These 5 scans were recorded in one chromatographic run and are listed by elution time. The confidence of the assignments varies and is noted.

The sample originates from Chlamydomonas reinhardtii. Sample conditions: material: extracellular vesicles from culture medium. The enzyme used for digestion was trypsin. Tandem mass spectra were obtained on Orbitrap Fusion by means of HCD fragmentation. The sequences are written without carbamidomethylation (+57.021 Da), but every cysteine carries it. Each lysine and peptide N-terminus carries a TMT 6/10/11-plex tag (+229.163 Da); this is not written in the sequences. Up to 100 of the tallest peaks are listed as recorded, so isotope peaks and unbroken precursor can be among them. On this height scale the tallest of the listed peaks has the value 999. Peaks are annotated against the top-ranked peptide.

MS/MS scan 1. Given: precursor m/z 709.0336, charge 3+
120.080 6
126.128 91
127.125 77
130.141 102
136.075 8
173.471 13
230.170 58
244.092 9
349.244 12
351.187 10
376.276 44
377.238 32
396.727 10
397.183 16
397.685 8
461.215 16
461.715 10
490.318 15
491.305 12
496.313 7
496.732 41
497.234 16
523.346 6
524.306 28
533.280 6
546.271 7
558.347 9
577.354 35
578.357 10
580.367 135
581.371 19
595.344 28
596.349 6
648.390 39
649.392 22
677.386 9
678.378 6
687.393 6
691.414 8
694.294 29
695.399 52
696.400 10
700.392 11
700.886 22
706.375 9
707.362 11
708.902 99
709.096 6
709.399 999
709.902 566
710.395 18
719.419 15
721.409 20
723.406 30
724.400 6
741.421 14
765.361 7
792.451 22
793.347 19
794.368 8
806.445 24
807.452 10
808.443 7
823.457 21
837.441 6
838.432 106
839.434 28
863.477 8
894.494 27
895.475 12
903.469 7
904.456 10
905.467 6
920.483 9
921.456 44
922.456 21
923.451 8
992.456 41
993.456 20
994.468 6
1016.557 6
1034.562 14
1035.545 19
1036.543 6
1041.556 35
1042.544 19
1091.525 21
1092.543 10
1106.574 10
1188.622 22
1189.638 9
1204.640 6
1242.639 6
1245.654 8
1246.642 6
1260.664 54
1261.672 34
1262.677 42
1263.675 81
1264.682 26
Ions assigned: 376.276: y1+ +K | 490.318: y2+ +N | 577.354: y3+ +S | 648.390: y4+ +A | 719.419: y5+ +A | 806.445: y6+ +S | 1034.562: y8+ +LD | 533.280: b3+ +SSE | 992.456: b7+ | 1091.525: b8+ +V | 903.469: y7-H2O+ | 904.456: y7-NH3+ | 1016.557: y8-H2O+ | 230.170: whole tag | 126.128: tag reporter | 127.125: tag reporter | 130.141: tag reporter | 578.357: y3+ M+1 | 649.392: y4+ M+1 | 807.452: y6+ M+1 | 905.467: y7-NH3+ M+1 | 993.456: b7+ M+1 | 994.468: b7+ M+2
Assignment: SSECVQ(+0.98)AVLDSAASNK
ID confidence: likely

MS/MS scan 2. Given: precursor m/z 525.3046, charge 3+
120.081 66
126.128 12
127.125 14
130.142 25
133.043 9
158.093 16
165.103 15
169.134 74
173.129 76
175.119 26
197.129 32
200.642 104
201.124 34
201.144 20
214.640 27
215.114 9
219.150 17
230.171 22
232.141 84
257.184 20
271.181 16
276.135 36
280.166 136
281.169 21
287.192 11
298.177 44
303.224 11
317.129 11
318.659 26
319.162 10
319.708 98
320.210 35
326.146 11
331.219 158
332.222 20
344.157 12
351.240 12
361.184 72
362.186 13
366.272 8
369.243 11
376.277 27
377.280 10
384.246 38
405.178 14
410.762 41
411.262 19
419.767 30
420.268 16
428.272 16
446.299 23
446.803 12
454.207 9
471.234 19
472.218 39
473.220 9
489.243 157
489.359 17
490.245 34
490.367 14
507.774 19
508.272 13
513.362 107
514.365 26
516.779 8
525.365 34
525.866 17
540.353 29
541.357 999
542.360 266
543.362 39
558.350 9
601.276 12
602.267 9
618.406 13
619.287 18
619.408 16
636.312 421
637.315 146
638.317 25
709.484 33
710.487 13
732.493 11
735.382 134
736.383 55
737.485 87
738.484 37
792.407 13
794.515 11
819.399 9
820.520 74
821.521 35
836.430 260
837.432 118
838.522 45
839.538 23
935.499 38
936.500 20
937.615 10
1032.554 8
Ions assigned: 175.119: y1+ +R | 232.141: y2+ +G | 361.184: y3+ +E | 489.243: y4+ +Q | 636.312: y5+ +F | 318.659: y5++ | 735.382: y6+ +V | 836.430: y7+ +T | 935.499: y8+ +V | 1032.554: y9+ +P | 516.779: y9++ | 331.219: b1+ +T | 428.272: b2+ +P | 541.357: b3+ +L | 737.485: b5+ +PV | 838.522: b6+ +T | 158.093: y1-NH3+ | 215.114: y2-NH3+ | 344.157: y3-NH3+ | 471.234: y4-H2O+ | 472.218: y4-NH3+ | 619.287: y5-NH3+ | 819.399: y7-NH3+ | 507.774: y9-H2O++ | 820.520: b6-H2O+ | 303.224: a1+ | 513.362: a3+ | 709.484: a5+ | 169.134: internal PV-CO | 173.129: internal VT-CO | 197.129: internal PV | 201.124: internal VT | 276.135: internal FQ | 280.166: internal PVT-H2O | 298.177: internal PVT | 405.178: internal FQE | 411.262: internal LPVT | 120.081: immonium F | 230.171: whole tag | 126.128: tag reporter | 127.125: tag reporter | 130.142: tag reporter | 281.169: internal PVT-H2O M+1 | 319.162: y5++ M+1 | 332.222: b1+ M+1 | 362.186: y3+ M+1 | 473.220: y4-NH3+ M+1 | 490.245: y4+ M+1 | 508.272: y9-H2O++ M+1 | 514.365: a3+ M+1 | 542.360: b3+ M+1 | 543.362: b3+ M+2 | 637.315: y5+ M+1 | 638.317: y5+ M+2 | 710.487: a5+ M+1 | 736.383: y6+ M+1 | 738.484: b5+ M+1 | 821.521: b6-H2O+ M+1 | 837.432: y7+ M+1 | 936.500: y8+ M+1
Assignment: TPLPVTVFQEGR picked at isotope +1
ID confidence: confident
Bonds covered: 11 of 11
Protein's organism: Chlamydomonas reinhardtii
Residues whose order the peaks leave open: none

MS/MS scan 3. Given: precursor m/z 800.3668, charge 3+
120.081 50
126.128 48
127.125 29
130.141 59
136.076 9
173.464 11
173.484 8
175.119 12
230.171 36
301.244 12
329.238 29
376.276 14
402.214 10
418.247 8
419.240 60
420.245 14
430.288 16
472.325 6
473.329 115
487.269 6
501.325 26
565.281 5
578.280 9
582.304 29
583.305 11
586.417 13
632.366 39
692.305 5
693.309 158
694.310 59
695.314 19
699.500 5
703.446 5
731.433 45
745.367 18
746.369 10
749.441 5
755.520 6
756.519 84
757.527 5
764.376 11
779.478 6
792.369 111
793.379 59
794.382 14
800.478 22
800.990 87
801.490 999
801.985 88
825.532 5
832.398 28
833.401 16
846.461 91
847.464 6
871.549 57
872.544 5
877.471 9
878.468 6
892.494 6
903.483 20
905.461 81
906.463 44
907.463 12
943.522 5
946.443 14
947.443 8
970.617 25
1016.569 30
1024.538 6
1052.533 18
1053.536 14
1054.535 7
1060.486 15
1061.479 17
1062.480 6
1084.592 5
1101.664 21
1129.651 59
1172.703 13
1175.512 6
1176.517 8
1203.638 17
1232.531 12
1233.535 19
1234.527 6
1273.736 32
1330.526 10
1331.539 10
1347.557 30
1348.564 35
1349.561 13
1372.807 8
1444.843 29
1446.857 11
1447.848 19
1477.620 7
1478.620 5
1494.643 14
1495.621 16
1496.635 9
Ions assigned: 175.119: y1+ +R | 419.240: y3+ +PF | 582.304: y4+ +Y | 745.367: y5+ +Y | 832.398: y6+ +S | 946.443: y7+ +N | 1060.486: y8+ +N | 1175.512: y9+ +D | 1232.531: y10+ +G | 1347.557: y11+ +N(+0.98) | 418.247: b2+ +ST | 578.280: b3+ +C | 693.309: b4+ +D | 792.369: b5+ +V | 905.461: b6+ +L | 1052.533: b7+ +F | 402.214: y3-NH3+ | 565.281: y4-NH3+ | 1330.526: y11-NH3+ | 764.376: a5+ | 877.471: a6+ | 1024.538: a7+ | 120.081: immonium F | 136.076: immonium Y | 230.171: whole tag | 126.128: tag reporter | 127.125: tag reporter | 130.141: tag reporter | 420.245: y3+ M+1 | 583.305: y4+ M+1 | 694.310: b4+ M+1 | 695.314: b4+ M+2 | 746.369: y5+ M+1 | 793.379: b5+ M+1 | 794.382: b5+ M+2 | 833.401: y6+ M+1 | 878.468: a6+ M+1 | 906.463: b6+ M+1 | 907.463: b6+ M+2 | 947.443: y7+ M+1 | 1053.536: b7+ M+1 | 1054.535: b7+ M+2 | 1176.517: y9+ M+1 | 1331.539: y11-NH3+ M+1 | 1348.564: y11+ M+1 | 1349.561: y11+ M+2
Assignment: STCDVLFN(+0.98)GDNNSYYPFR
ID confidence: confident
Error: +2.0 ppm
Bonds covered: 15 of 17
Protein's organism: Chlamydomonas reinhardtii
Residues whose order the peaks leave open: S1-T2, P16-F17

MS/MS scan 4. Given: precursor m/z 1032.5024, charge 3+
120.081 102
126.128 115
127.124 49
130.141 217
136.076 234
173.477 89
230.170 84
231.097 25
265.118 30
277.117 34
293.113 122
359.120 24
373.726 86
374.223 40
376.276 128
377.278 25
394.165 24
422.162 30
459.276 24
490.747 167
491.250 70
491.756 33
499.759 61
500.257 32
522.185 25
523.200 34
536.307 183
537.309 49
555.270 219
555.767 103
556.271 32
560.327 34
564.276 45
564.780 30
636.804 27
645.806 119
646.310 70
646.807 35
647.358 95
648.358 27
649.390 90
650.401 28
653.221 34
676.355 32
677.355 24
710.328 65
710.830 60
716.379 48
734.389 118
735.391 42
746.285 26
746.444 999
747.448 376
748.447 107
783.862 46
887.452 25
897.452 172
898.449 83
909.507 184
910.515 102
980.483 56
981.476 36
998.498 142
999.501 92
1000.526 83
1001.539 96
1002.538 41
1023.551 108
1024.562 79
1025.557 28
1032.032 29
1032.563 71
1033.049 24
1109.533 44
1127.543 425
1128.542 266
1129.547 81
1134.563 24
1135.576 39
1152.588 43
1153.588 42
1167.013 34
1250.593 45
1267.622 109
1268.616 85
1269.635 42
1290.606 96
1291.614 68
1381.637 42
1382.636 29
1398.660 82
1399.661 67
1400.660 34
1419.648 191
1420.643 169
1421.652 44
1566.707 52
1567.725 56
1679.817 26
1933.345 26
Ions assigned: 376.276: y1+ +K | 536.307: y2+ +C | 649.390: y3+ +L | 746.444: y4+ +P | 373.726: y4++ | 909.507: y5+ +Y | 1023.551: y6+ +N | 1152.588: y7+ +E | 1267.622: y8+ +D | 459.276: b3+ +GAT | 560.327: b4+ +T | 647.358: b5+ +S | 734.389: b6+ +S | 897.452: b7+ +Y | 998.498: b8+ +T | 1127.543: b9+ +E | 1290.606: b10+ +Y | 1419.648: b11+ +E | 1566.707: b12+ +F | 1135.576: y7-NH3+ | 1250.593: y8-NH3+ | 716.379: b6-H2O+ | 980.483: b8-H2O+ | 1109.533: b9-H2O+ | 231.097: internal TE | 265.118: internal YT | 277.117: internal EF | 293.113: internal EY | 359.120: internal DEN | 522.185: internal DENY | 523.200: internal TEYE | 120.081: immonium F | 136.076: immonium Y | 230.170: whole tag | 126.128: tag reporter | 127.124: tag reporter | 130.141: tag reporter | 374.223: y4++ M+1 | 377.278: y1+ M+1 | 537.309: y2+ M+1 | 648.358: b5+ M+1 | 735.391: b6+ M+1 | 747.448: y4+ M+1 | 748.447: y4+ M+2 | 898.449: b7+ M+1 | 910.515: y5+ M+1 | 999.501: b8+ M+1 | 1024.562: y6+ M+1 | 1025.557: y6+ M+2 | 1128.542: b9+ M+1 | 1129.547: b9+ M+2 | 1153.588: y7+ M+1 | 1268.616: y8+ M+1 | 1291.614: b10+ M+1 | 1420.643: b11+ M+1 | 1421.652: b11+ M+2
Assignment: GATTSSYTEYEFLM(+15.99)DENYPLCK picked at isotope +2
ID confidence: probable
Bonds covered: 18 of 21
Protein's organism: Chlamydomonas reinhardtii
Residues whose order the peaks leave open: G1-T3, L13-M14

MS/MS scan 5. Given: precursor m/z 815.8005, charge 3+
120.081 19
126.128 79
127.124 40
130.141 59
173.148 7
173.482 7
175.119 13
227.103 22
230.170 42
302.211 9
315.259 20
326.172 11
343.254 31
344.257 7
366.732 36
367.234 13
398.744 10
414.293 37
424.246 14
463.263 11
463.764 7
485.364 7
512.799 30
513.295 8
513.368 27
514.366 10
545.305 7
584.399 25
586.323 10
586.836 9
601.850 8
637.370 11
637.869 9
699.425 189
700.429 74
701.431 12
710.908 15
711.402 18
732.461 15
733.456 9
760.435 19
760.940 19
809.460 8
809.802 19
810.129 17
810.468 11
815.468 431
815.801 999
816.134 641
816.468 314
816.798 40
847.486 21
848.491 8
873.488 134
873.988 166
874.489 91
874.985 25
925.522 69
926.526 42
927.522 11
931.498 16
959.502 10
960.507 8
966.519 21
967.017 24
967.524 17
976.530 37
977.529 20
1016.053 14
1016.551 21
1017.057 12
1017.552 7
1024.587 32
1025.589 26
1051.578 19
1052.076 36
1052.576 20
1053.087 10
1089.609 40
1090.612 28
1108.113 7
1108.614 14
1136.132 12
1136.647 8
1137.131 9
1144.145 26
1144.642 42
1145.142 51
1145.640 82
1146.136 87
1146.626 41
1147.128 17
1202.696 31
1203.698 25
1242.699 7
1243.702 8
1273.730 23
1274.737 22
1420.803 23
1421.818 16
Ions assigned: 175.119: y1+ +R | 302.211: y3++ +KA | 732.461: y4+ +E | 366.732: y4++ | 847.486: y5+ +D | 424.246: y5++ | 976.530: y6+ +E | 1089.609: y7+ +I | 545.305: y7++ | 1202.696: y8+ +L | 601.850: y8++ | 1273.730: y9+ +A | 637.370: y9++ | 1420.803: y10+ +F | 710.908: y10++ | 760.435: y11++ +V | 873.488: y13++ +PE | 966.519: y15++ +AD | 1016.053: y16++ +V | 1051.578: y17++ +A | 343.254: b1+ +L | 414.293: b2+ +A | 513.368: b3+ +V | 584.399: b4+ +A | 699.425: b5+ +D | 925.522: b7+ +PE | 1024.587: b8+ +V | 1242.699: b10+ +FA | 959.502: y6-NH3+ | 315.259: a1+ | 485.364: a3+ | 809.460: parent-H2O+++ | 809.802: parent-NH3+++ | 815.468: parent+++ | 227.103: internal PE | 326.172: internal PEV | 120.081: immonium F | 230.170: whole tag | 126.128: tag reporter | 127.124: tag reporter | 130.141: tag reporter | 344.257: b1+ M+1 | 367.234: y4++ M+1 | 637.869: y9++ M+1 | 700.429: b5+ M+1 | 701.431: b5+ M+2 | 760.940: y11++ M+1 | 810.129: parent-NH3+++ M+1 | 810.468: parent-NH3+++ M+2 | 815.801: parent+++ M+1 | 816.134: parent+++ M+2 | 816.468: parent+++ M+3 | 848.491: y5+ M+1 | 873.988: y13++ M+1 | 874.489: y13++ M+2 | 874.985: y13++ M+3 | 926.526: b7+ M+1 | 927.522: b7+ M+2 | 960.507: y6-NH3+ M+1 | 967.017: y15++ M+1 | 967.524: y15++ M+2 | 977.529: y6+ M+1 | 1016.551: y16++ M+1 | 1017.057: y16++ M+2 | 1017.552: y16++ M+3 | 1025.589: b8+ M+1 | 1052.076: y17++ M+1 | 1052.576: y17++ M+2 | 1053.087: y17++ M+3 | 1090.612: y7+ M+1 | 1203.698: y8+ M+1 | 1243.702: b10+ M+1 | 1274.737: y9+ M+1 | 1421.818: y10+ M+1
Assignment: LAVADPEVFALIEDEKAR picked at isotope +1
ID confidence: confident
Bonds covered: 15 of 17
Protein's organism: Chlamydomonas reinhardtii
Residues whose order the peaks leave open: P6-E7, K16-A17